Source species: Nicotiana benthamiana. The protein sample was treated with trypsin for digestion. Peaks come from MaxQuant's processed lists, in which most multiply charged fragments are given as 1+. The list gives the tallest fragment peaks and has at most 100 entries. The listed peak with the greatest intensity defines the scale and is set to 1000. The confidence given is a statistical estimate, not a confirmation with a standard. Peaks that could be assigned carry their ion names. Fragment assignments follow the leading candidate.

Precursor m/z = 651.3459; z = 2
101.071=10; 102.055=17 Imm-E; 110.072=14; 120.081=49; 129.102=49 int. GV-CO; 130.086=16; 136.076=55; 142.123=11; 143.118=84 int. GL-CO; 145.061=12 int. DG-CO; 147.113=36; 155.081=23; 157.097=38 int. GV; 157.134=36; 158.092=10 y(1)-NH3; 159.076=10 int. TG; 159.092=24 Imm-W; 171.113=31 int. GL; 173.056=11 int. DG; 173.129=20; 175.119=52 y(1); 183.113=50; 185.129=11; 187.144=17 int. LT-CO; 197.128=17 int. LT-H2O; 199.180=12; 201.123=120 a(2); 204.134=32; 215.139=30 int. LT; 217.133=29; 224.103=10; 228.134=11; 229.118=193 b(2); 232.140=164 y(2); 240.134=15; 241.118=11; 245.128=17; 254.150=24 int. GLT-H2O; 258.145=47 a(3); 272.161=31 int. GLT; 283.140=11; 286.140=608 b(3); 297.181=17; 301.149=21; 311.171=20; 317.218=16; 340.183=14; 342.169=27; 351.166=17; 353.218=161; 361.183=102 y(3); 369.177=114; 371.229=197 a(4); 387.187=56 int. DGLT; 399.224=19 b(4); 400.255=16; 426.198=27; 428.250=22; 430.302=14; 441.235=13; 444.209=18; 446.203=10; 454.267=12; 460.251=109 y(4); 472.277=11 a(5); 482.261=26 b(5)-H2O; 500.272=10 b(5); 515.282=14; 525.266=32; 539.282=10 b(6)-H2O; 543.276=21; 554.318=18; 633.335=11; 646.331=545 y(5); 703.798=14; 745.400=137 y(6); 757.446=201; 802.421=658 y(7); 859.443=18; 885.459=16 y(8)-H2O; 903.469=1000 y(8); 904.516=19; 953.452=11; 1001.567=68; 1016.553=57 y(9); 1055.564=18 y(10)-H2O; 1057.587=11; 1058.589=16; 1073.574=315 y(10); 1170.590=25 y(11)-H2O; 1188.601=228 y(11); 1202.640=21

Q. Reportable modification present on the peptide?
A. No, none to report.

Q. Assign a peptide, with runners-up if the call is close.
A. IDGLTGVWVEGR
Reliability: 99%

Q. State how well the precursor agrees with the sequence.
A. That is an error of -0.2 ppm, since the calculated m/z is 651.3461.

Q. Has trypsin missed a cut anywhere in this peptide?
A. The peptide contains none.

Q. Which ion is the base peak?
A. The ion y(8) accounts for m/z 903.469: the last 8 residues (TGVWVEGR), charge 1+.

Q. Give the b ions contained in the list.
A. b2, b3, b4 and b5.